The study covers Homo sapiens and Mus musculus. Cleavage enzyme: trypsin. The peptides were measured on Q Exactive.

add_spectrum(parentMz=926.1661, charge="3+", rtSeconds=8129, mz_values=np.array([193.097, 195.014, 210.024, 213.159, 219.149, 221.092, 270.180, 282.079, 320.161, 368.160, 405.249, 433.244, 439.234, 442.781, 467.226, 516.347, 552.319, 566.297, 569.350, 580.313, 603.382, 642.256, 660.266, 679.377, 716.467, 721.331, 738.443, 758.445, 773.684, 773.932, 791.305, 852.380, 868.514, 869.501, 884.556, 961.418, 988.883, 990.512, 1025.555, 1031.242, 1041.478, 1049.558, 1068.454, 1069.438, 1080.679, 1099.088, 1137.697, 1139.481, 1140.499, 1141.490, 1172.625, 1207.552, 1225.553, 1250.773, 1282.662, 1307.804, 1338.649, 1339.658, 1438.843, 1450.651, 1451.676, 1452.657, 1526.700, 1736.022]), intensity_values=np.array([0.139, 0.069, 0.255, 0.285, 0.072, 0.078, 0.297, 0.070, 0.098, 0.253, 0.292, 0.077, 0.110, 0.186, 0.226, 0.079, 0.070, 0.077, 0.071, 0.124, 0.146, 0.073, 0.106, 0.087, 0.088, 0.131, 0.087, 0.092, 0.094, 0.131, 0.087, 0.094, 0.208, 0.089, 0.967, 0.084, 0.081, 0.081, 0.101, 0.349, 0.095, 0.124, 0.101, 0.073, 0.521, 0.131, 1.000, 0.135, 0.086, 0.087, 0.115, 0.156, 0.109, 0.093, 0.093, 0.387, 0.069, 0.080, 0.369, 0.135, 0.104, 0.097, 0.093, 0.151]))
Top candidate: IVGYFVSGCDPSIMGIGPVPAISGALKK - very strong
Chemical formula: C127H206N30O35S2 | Calculated mass: 2775.4703 Da | Precursor error: +2.2 ppm | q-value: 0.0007 | Source protein: 3-ketoacyl-CoA thiolase, mitochondrial (ACAA2, P42765) | Residues: 279-306 | Order taken from the database: I1-V2, S7-D10, P11-S12, P18-V19, P20-A21, G24-K28
Labelled peaks:
| m/z | ion |
|---|---|
| 516.347 | y5 |
| 603.382 | y6 |
| 716.467 | y7 |
| 884.556 | y9 |
| 442.781 | y9²⁺ |
| 1080.679 | y11 |
| 1137.697 | y12 |
| 569.350 | y12²⁺ |
| 1250.773 | y13 |
| 1307.804 | y14 |
| 1438.843 | y15 |
| 1736.022 | y18 |
| 868.514 | y18²⁺ |
| 1049.558 | y22²⁺ |
| 1099.088 | y23²⁺ |
| 1172.625 | y24²⁺ |
| 1282.662 | y26²⁺ |
| 213.159 | b2 |
| 270.180 | b3 |
| 433.244 | b4 |
| 580.313 | b5 |
| 679.377 | b6 |
| 1041.478 | b10 |
| 1225.553 | b12 |
| 1338.649 | b13 |
| 1526.700 | b15 |
| 1207.552 | b12-H2O |
| 1451.676 | b14-H2O |
| 405.249 | a4 |
| 552.319 | a5 |
| 193.097 | GY-CO internal |
| 221.092 | GY internal |
| 320.161 | VGY internal |
| 368.160 | GYF internal |
| 467.226 | VGYF internal |
| 1339.658 | b13 iso1 |